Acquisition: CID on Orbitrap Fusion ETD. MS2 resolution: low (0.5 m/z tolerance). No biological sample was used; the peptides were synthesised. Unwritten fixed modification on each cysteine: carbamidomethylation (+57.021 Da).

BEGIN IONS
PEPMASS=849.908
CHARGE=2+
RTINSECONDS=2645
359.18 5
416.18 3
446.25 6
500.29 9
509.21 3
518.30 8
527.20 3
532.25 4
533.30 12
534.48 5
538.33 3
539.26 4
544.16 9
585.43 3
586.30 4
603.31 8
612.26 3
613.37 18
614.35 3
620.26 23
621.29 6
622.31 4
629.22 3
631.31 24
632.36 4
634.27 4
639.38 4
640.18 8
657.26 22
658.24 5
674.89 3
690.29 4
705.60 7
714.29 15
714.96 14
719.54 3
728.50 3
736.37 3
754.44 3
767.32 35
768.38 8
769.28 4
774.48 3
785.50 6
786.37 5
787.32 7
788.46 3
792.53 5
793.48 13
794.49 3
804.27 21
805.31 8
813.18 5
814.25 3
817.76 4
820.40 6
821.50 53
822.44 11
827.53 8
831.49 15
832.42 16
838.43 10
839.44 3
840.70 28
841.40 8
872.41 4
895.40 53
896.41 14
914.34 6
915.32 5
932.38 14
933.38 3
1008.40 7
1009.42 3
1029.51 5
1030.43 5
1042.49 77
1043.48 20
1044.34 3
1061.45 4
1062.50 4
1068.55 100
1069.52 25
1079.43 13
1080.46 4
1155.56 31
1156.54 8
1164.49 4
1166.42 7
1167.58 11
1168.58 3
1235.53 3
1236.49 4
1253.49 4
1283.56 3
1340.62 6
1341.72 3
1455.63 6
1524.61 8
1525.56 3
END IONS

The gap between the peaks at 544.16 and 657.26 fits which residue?
They sit 113.10 apart, and that matches leucine or isoleucine (L/I) (residue mass 113.08).

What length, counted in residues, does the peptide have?
It contains 16 residues.

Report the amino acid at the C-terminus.
Arginine, written R.

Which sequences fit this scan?
DQDGQIFGAFSSSAIR
Posterior probability: 99%
Could also be: none close

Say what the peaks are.
y10 1042.49
y9 895.40
y7 767.32
y11 1155.56
precursor-H2O++ 840.70
y6 620.26
b6 657.26
b7 804.27
y10 M+1 1043.48
y9 M+1 896.41
b9 932.38
b10 1079.43
y5 533.30
y8 838.43
b5 544.16
b6-NH3 640.18
y11 M+1 1156.54
y6-NH3 603.31
y7 M+1 768.38
b7 M+1 805.31
b15 1524.61
b11 1166.42
b7-NH3 787.32
y14 1455.63
y4 446.25
y6 M+1 621.29
b9-H2O 914.34
y8-H2O 820.40
y3 359.18
y5 M+1 534.48
b6 M+1 658.24
b10 M+1 1080.46
b12 1253.49
b12-NH3 1236.49
b10-H2O 1061.45
b5-NH3 527.20
b15 M+1 1525.56
b4 416.18
y12 1283.56
b9 M+1 933.38
b12-H2O 1235.53
a6 629.22
b7-NH3 M+1 788.46
y8 M+1 839.44

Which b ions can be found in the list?
b4, b5, b6, b7, b9, b10, b11, b12 and b15.